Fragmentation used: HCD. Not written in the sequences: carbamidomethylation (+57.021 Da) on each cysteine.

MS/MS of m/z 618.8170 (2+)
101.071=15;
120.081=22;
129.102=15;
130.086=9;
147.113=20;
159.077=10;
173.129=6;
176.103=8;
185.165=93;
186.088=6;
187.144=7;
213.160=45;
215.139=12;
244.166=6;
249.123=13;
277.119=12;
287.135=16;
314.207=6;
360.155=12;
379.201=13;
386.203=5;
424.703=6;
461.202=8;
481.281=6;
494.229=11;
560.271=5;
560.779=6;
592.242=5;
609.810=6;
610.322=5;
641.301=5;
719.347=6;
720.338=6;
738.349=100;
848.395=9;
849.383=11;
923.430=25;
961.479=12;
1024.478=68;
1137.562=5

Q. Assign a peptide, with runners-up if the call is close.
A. VLTGQPFDTMK (99%)

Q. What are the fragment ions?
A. 101.071 is immonium Q; 120.081 is immonium F; 129.102 is y1-H2O; 130.086 is y1-NH3; 147.113 is y1; 159.077 is int(TG); 185.165 is a2; 186.088 is int(GQ); 187.144 is int(LT-CO); 213.160 is b2; 215.139 is int(LT); 287.135 is int(TGQ); 314.207 is b3; 360.155 is int(PFD); 379.201 is y3; 424.703 is y7-H2O(2+); 461.202 is int(PFDT); 481.281 is b5-H2O; 494.229 is y4; 592.242 is int(PFDTM); 609.810 is prec-H2O(2+); 641.301 is y5; 720.338 is y6-H2O; 738.349 is y6; 848.395 is y7-H2O; 849.383 is y7-NH3; 923.430 is y8; 1024.478 is y9; 1137.562 is y10

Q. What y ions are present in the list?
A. y1, y3, y4, y5, y6, y8, y9 and y10.